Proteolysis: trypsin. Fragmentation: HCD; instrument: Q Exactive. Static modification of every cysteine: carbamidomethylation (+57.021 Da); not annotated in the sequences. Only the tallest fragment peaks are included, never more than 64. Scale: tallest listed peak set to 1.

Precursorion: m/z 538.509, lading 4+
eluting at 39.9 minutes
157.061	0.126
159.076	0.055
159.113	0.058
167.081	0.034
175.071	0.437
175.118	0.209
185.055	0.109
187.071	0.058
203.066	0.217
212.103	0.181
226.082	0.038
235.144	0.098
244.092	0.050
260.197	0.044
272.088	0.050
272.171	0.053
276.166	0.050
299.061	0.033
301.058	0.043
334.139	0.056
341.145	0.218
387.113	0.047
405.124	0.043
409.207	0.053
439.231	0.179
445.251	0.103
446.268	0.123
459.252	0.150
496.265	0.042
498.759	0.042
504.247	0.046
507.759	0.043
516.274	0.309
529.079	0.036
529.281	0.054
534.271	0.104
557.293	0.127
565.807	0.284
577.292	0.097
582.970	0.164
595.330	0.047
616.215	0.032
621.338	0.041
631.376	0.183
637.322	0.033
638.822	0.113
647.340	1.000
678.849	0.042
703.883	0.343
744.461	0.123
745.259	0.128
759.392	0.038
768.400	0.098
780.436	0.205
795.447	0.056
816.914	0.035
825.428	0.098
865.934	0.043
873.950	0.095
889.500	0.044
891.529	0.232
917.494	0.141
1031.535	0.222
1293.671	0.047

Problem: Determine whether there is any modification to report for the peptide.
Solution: Yes, it has a diglycine remnant of ubiquitin on K13.

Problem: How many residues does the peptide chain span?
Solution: Its length is 17 residues.

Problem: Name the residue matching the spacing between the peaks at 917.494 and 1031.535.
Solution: Delta = 114.041; match: asparagine (N) (residue mass 114.043).

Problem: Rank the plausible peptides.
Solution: DSSDPNELYVNHK[GG]VYTR (very strong, 99%)

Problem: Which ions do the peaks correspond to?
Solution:
- 175.071: a2
- 175.118: y1
- 185.055: b2-H2O
- 203.066: b2
- 212.103: internal PN
- 226.082: internal NE-H2O
- 244.092: internal NE
- 272.088: b3-H2O
- 276.166: y2
- 341.145: internal PNE
- 387.113: b4-H2O
- 405.124: b4
- 439.231: y3
- 459.252: y6²⁺
- 507.759: y7-NH3²⁺
- 516.274: y7²⁺
- 557.293: y8-NH3²⁺
- 565.807: y8²⁺
- 582.970: y13³⁺
- 616.215: b6
- 638.822: y9-NH3²⁺
- 647.340: y9²⁺
- 703.883: y10²⁺
- 745.259: b7
- 759.392: y11-H2O²⁺
- 768.400: y11²⁺
- 780.436: y5
- 816.914: y12-NH3²⁺
- 825.428: y12²⁺
- 873.950: y13²⁺
- 917.494: y6
- 1031.535: y7
- 1293.671: y9

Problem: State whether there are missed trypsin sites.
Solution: The peptide contains none.

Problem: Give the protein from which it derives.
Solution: DNA-directed RNA polymerases I and III subunit RPAC1 (Polr1c, P52432), residues 155 to 171.